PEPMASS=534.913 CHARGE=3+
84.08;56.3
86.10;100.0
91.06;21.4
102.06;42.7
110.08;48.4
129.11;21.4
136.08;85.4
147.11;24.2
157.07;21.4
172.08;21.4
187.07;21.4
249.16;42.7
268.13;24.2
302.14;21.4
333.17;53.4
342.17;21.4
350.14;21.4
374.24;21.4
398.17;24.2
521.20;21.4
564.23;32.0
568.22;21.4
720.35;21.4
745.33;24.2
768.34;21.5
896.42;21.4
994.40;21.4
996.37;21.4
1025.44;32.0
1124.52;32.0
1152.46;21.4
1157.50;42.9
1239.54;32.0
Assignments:
y1: 147.11
a2: 249.16
y3: 333.17
y12++: 745.33
y7: 896.42
y8: 1025.44
y9: 1124.52
y10: 1239.54
Top hit: IYSDVEERYDGEK, 99%
Modified residues: none | Formula: C69H103N17O27 | Monoisotopic mass: 1601.7209 Da | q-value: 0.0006 | Protein: Sensor histidine kinase CheAY (cheAY, O25153) | Residues: 291-303 | Protein's organism: Helicobacter pylori | Observed mass: 1601.717 Da | Residues the ladder does not order: Y2-S3, E7-D10, G11-E12

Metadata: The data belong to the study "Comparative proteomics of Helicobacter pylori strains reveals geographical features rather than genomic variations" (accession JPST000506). Conditions of this sample: organism: Helicobacter pylori. Proteins were digested with trypsin.